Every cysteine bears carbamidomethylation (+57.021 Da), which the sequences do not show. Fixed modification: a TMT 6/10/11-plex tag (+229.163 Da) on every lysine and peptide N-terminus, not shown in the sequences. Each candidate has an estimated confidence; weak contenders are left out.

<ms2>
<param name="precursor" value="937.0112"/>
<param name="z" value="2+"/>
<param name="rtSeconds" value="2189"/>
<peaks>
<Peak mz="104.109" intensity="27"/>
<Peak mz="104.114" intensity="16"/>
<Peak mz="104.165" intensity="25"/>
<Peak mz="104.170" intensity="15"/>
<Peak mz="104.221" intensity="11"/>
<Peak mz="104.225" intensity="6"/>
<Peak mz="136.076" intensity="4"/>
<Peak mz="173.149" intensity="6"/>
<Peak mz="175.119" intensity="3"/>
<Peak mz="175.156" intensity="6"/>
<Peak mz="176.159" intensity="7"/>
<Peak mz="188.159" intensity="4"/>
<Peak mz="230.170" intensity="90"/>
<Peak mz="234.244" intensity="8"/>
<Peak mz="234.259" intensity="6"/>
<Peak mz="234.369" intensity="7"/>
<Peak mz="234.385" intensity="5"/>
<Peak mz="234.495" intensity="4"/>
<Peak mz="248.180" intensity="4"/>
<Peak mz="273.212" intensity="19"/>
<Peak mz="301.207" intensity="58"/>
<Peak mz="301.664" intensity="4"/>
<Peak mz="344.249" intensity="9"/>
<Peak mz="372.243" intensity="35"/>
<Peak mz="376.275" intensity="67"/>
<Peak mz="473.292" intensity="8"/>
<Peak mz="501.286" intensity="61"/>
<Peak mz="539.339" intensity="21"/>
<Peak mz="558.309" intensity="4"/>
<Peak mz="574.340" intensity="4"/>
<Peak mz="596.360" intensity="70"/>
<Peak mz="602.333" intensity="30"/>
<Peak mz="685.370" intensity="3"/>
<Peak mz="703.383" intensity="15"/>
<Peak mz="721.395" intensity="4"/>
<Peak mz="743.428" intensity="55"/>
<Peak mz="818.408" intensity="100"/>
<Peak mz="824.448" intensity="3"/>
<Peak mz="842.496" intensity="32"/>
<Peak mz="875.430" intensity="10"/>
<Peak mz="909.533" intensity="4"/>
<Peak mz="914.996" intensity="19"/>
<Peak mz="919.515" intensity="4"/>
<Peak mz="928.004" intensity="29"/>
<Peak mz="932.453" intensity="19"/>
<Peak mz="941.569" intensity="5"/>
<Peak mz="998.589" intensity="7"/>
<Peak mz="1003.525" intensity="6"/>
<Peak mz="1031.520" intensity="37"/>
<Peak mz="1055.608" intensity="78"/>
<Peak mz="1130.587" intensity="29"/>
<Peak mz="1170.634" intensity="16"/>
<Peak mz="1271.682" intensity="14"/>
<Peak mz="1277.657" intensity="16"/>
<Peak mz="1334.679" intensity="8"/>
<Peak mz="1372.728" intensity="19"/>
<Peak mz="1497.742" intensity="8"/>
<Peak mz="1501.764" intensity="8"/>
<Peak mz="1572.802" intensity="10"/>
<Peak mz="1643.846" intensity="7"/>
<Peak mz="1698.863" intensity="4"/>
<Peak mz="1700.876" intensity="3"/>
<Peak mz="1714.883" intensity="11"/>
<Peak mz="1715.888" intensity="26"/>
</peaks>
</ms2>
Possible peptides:
- AAETTDGGVVFGYK | confident
Modifications: only the fixed ones
Chemical formula: C79[13C]8H135N17[15N]2O26
Monoisotopic mass: 1872.0035 Da
Precursor mass error: +2.3 ppm
Bond coverage: 13 of 13
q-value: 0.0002
From protein: Glucose-1-phosphate thymidylyltransferase (rfbA, A0A6P1ZM82)
Species: Oceanidesulfovibrio marinus
Observed mass: 1872.008 Da
Residues whose order the peaks leave open: none
Identified fragments: 818.408: b6; 230.170: cleaved tag; 1055.608: y8; 596.360: y3; 376.275: y1; 501.286: b3; 301.207: b1; 743.428: y4; 1031.520: b9; 372.243: b2; 842.496: y5; 602.333: b4; 1130.587: b10; 928.004: precursor-H2O²⁺; 539.339: y2; 273.212: a1; 932.453: b8; 1372.728: y11; 1277.657: b11; 1170.634: y9; 703.383: b5; 1271.682: y10; 875.430: b7; 1572.802: y13; 344.249: a2; 1497.742: b13; 1334.679: b12; 473.292: a3; 1501.764: y12; 998.589: y7; 1003.525: a9; 941.569: y6; 574.340: a4; 136.076: immonium Y; 685.370: b5-H2O

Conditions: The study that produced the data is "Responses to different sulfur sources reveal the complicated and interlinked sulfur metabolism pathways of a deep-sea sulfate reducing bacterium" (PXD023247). Taxonomy: Oceanidesulfovibrio marinus. Sample conditions: run type: fraction series; strain: CS1; material: cells. Proteins were cut into peptides with trypsin. Measured on Q Exactive Plus (HCD).